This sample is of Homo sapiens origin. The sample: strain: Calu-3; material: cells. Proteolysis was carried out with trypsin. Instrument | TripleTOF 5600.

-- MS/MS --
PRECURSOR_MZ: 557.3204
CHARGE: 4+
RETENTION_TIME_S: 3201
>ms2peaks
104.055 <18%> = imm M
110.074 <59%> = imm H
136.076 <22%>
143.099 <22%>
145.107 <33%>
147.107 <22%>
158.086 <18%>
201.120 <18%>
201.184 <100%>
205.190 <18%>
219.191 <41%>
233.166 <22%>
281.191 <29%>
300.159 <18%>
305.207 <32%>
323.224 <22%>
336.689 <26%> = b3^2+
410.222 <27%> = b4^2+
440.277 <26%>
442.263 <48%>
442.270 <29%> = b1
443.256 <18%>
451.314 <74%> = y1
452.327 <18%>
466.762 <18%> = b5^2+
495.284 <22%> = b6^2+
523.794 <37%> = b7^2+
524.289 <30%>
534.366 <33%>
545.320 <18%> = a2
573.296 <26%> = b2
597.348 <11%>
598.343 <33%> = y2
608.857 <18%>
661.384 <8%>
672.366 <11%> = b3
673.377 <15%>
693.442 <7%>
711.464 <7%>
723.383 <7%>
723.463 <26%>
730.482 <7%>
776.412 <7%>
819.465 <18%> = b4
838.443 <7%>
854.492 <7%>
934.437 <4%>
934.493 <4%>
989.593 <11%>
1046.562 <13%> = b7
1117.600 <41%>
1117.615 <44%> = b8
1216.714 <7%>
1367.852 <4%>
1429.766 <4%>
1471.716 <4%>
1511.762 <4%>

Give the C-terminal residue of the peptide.
Lysine, written K.

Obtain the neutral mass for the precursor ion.
With 1.00728 as the proton mass, (m/z − 1.00728) × 4 = 2225.252 Da.

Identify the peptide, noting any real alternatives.
* [iTRAQ8plex]-HMVFLGGAVLADIM[Oxidation]K[iTRAQ8plex]	very strong, 99%

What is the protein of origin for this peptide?
Actin-related protein 2 (ACTR2, P61160), residues 352 to 366.

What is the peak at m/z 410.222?
The peak at m/z 410.222 is b4^2+: the first 4 residues (HMVF), charge 2+.